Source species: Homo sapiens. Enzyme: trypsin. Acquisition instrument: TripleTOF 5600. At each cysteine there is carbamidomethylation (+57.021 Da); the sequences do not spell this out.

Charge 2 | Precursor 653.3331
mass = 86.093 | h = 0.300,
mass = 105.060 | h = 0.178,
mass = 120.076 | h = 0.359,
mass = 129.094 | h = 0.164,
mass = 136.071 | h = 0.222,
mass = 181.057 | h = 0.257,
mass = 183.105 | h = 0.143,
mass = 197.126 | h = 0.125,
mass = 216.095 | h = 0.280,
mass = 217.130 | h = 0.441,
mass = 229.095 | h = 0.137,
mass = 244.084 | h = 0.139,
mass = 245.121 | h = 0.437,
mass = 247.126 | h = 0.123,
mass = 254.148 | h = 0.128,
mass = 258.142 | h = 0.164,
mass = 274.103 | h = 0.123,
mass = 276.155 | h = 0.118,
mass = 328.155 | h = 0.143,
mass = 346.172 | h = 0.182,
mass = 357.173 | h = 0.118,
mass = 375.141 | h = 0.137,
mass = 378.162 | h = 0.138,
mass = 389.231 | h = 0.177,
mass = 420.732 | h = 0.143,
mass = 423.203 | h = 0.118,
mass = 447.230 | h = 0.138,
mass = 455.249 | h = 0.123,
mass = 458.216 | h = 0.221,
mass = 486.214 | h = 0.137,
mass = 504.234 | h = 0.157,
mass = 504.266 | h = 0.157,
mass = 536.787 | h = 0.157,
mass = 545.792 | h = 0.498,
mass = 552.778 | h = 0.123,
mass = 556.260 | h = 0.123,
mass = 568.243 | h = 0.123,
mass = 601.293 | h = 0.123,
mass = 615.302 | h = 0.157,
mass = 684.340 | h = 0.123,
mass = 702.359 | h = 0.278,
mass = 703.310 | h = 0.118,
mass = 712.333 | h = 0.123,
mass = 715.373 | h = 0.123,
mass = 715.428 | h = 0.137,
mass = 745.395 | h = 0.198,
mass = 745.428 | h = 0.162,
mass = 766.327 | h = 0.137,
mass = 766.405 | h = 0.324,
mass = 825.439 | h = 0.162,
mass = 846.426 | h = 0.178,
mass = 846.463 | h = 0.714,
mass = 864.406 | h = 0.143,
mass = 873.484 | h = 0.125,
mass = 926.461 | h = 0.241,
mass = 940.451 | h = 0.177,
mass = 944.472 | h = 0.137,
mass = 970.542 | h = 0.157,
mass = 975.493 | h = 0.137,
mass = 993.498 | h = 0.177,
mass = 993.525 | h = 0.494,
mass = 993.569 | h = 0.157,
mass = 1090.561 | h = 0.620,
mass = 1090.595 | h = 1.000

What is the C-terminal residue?
Lysine [K].

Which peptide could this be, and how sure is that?
  SQPFTLQDLEK, probability 99%

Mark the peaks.
- b2, 216.095
- y2-H2O, 258.142
- y2, 276.155
- y4, 504.266
- y9-H2O 2+, 536.787
- y9 2+, 545.792
- y5-NH3, 615.302
- y6, 745.395
- y7, 846.463
- y8, 993.525
- y9, 1090.561

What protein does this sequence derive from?
Midasin (MDN1, Q9NU22), residues 2478 to 2488.

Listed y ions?
y2, y4, y6, y7, y8 and y9.